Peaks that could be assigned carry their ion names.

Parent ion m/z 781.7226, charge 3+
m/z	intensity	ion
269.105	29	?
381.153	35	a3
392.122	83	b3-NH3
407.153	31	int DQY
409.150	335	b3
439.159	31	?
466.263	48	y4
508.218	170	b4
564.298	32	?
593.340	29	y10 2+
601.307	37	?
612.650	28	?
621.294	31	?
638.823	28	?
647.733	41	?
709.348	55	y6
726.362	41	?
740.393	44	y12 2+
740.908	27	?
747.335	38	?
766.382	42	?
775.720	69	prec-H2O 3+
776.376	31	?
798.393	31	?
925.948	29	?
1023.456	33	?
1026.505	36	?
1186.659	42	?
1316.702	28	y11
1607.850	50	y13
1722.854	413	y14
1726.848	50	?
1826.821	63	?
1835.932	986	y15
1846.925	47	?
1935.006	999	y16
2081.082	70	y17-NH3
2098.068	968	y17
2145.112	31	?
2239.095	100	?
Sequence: NMYVIDQYMLHLIQDFATK, 99%
Theoretical neutral mass: 2342.1439 Da | Precursor error: +0.9 ppm | Bonds covered: 10 of 18 | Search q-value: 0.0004 | Protein match: Isoleucine--tRNA ligase, mitochondrial (Iars2, Q8BIJ6) | Residues: 751-769 | Species: Mus musculus | Precursor neutral mass: 2342.146 Da

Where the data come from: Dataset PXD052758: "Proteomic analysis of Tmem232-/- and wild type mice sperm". Species sampled: Mus musculus. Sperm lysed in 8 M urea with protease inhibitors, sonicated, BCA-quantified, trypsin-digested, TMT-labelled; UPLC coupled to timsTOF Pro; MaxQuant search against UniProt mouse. The digest was prepared with trypsin. Spectra from timsTOF Pro. These are deconvoluted peaks, so an ion of higher charge, the precursor included, can appear at its 1+ m/z.